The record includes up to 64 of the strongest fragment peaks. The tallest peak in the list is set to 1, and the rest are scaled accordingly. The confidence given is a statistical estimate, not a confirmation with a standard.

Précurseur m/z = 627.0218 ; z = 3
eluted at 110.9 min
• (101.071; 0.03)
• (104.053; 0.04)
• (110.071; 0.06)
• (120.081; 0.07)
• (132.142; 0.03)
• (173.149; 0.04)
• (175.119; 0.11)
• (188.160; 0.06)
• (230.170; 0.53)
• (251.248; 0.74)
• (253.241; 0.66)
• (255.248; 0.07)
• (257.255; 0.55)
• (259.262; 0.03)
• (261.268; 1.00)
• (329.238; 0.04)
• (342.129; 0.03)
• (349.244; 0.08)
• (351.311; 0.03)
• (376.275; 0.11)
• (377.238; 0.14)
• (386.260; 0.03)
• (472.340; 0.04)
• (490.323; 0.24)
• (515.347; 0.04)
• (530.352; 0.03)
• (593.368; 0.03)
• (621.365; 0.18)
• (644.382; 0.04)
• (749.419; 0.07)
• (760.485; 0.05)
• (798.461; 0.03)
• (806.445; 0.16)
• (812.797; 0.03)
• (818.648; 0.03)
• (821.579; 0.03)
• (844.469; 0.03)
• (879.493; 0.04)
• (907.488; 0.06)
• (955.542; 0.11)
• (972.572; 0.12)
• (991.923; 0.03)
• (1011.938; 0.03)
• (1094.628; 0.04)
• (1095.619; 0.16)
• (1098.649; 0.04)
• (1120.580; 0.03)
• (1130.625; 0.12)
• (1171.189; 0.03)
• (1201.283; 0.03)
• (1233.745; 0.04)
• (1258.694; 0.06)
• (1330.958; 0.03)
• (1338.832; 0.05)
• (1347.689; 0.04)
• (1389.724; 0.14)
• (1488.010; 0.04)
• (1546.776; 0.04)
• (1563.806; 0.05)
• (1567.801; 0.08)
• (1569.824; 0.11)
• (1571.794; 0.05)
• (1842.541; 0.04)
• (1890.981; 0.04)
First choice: (+229.16)-FLMQGTPDEVK(+229.16)R 99%
Modified residues: a TMT 6/10/11-plex tag on the N-terminus and a TMT 6/10/11-plex tag on K11 | Calculated mass: 1878.0439 Da | Precursor mass error: -0.2 ppm | Share of listed intensity explained: 36% | Cleavages seen: 9 of 11 | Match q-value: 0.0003 | From protein: Uncharacterized protein (MGAL_10B044412, A0A8B6G8X5) | Precursor neutral mass: 1878.044 Da
Peak identities:
• (101.071; 0.03) "immonium Q"
• (104.053; 0.04) "immonium M"
• (110.071; 0.06) "unknown"
• (120.081; 0.07) "immonium F"
• (132.142; 0.03) "unknown"
• (173.149; 0.04) "unknown"
• (175.119; 0.11) "y1"
• (188.160; 0.06) "unknown"
• (230.170; 0.53) "cleaved tag"
• (251.248; 0.74) "unknown"
• (253.241; 0.66) "unknown"
• (255.248; 0.07) "unknown"
• (257.255; 0.55) "unknown"
• (259.262; 0.03) "unknown"
• (261.268; 1.00) "unknown"
• (329.238; 0.04) "unknown"
• (342.129; 0.03) "internal-PDE"
• (349.244; 0.08) "a1"
• (351.311; 0.03) "unknown"
• (376.275; 0.11) "unknown"
• (377.238; 0.14) "b1"
• (386.260; 0.03) "unknown"
• (472.340; 0.04) "unknown"
• (490.323; 0.24) "b2"
• (515.347; 0.04) "y2-17"
• (530.352; 0.03) "unknown"
• (593.368; 0.03) "a3"
• (621.365; 0.18) "b3"
• (644.382; 0.04) "unknown"
• (749.419; 0.07) "b4"
• (760.485; 0.05) "y4"
• (798.461; 0.03) "internal-PDEVK(+229.16)"
• (806.445; 0.16) "b5"
• (812.797; 0.03) "unknown"
• (818.648; 0.03) "unknown"
• (821.579; 0.03) "unknown"
• (844.469; 0.03) "b11-17^2"
• (879.493; 0.04) "a6"
• (907.488; 0.06) "b6"
• (955.542; 0.11) "y6-17"
• (972.572; 0.12) "y6"
• (991.923; 0.03) "unknown"
• (1011.938; 0.03) "unknown"
• (1094.628; 0.04) "unknown"
• (1095.619; 0.16) "unknown"
• (1098.649; 0.04) "unknown"
• (1120.580; 0.03) "unknown"
• (1130.625; 0.12) "y8"
• (1171.189; 0.03) "unknown"
• (1201.283; 0.03) "unknown"
• (1233.745; 0.04) "unknown"
• (1258.694; 0.06) "y9"
• (1330.958; 0.03) "unknown"
• (1338.832; 0.05) "unknown"
• (1347.689; 0.04) "b10"
• (1389.724; 0.14) "y10"
• (1488.010; 0.04) "unknown"
• (1546.776; 0.04) "unknown"
• (1563.806; 0.05) "unknown"
• (1567.801; 0.08) "unknown"
• (1569.824; 0.11) "unknown"
• (1571.794; 0.05) "unknown"
• (1842.541; 0.04) "unknown"
• (1890.981; 0.04) "unknown"

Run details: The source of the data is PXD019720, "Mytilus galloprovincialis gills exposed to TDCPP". Biological source: Mytilus galloprovincialis. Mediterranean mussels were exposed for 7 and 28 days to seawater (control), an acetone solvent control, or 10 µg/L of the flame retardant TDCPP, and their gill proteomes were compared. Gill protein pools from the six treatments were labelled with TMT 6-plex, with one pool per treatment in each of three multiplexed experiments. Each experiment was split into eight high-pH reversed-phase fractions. Experimental condition: run type: fraction series; material: gills; mixed conditions: control, solvent control (acetone) and TDCPP 10 µg/L at 7 and 28 days; extract: high pH reversed-phase peptide fraction; fraction: fraction 6. Cleavage enzyme: trypsin. Measurements were performed with LTQ Orbitrap Elite as the instrument.